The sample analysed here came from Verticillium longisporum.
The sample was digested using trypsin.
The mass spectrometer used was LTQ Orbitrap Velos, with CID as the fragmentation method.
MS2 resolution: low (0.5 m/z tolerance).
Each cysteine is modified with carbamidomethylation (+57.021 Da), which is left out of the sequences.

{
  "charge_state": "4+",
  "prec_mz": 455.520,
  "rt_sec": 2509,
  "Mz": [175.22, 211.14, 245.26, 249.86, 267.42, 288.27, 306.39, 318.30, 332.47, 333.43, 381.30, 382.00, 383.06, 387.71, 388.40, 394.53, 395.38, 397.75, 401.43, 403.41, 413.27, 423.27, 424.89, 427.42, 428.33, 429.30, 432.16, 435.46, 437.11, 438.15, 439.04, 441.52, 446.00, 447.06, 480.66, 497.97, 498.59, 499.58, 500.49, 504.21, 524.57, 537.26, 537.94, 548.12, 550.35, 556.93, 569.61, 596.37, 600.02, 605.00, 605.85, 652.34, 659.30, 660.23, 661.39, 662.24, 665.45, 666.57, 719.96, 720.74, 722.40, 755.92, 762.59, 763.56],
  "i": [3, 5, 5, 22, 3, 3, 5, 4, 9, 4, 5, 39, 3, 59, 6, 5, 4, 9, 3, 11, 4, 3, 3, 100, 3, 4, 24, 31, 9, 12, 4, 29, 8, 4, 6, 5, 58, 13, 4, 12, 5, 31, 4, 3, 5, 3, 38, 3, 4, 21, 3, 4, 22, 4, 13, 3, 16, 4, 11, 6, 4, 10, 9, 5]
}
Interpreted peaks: 175.22 -> y1 +R, 288.27 -> y2 +L, 401.43 -> y3 +I, 498.59 -> y4 +P, 249.86 -> y4++, 427.42 -> y7++ +NKI, 387.71 -> y10+++ +IHG, 719.96 -> y12++ +YD, 755.92 -> y13++ +A, 504.21 -> y13+++, 537.26 -> y14+++ +V, 569.61 -> y15+++ +P, 211.14 -> b2 +LP, 381.30 -> b4 +VA, 659.30 -> b6 +YD, 605.00 -> b11++, 661.39 -> b12++ +I, 441.52 -> b12+++, 499.58 -> y4 13C, 660.23 -> b6 13C
Likeliest peptide: LPVAYDIHGNKIPILR (50%); LPVAYDIHGNKIPLLR (50%)
Observed mass: 1818.051 Da